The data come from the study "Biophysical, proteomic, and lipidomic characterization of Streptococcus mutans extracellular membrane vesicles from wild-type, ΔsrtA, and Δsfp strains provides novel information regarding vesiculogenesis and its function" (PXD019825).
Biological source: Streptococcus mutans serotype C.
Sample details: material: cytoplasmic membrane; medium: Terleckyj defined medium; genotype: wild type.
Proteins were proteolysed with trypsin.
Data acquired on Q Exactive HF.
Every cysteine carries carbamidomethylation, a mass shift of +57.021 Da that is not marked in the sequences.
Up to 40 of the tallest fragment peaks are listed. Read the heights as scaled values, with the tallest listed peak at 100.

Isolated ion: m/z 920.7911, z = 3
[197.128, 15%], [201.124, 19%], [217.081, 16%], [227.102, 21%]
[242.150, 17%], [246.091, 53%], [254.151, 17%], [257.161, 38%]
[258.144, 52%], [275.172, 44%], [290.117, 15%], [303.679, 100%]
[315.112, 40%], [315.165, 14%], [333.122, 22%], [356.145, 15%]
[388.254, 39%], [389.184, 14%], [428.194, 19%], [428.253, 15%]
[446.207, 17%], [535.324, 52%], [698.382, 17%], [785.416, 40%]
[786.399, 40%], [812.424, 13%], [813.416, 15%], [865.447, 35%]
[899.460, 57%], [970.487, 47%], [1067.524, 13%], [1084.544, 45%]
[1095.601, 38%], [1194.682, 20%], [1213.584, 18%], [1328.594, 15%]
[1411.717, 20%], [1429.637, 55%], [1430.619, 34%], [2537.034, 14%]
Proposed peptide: MNSLLATVITGMVTDENANSYFIQK (secure, 99%)
Modifications: none
Molecular formula: C120H194N30O40S2
Calculated monoisotopic mass: 2759.3510 Da
Matched intensity: 69%
Cleavages seen: 14 of 24
Source protein: S1 RNA-binding domain-containing protein (IGS65_000640, A0AAX1K3U7)
Matched peaks: 275.172 = y2, 388.254 = y3, 535.324 = y4, 698.382 = y5, 785.416 = y6, 899.460 = y7, 970.487 = y8, 1084.544 = y9, 1213.584 = y10, 1328.594 = y11, 1429.637 = y12, 246.091 = b2, 333.122 = b3, 446.207 = b4, 257.161 = y2-H2O, 258.144 = y2-NH3, 1067.524 = y9-NH3, 315.112 = b3-H2O, 428.194 = b4-H2O, 812.424 = b8-H2O, 813.416 = b8-NH3, 201.124 = int(SL), 217.081 = int(TD), 242.150 = int(IQ), 290.117 = int(TGM), 315.165 = int(NSL), 389.184 = int(TGMV), 428.253 = int(NSLL)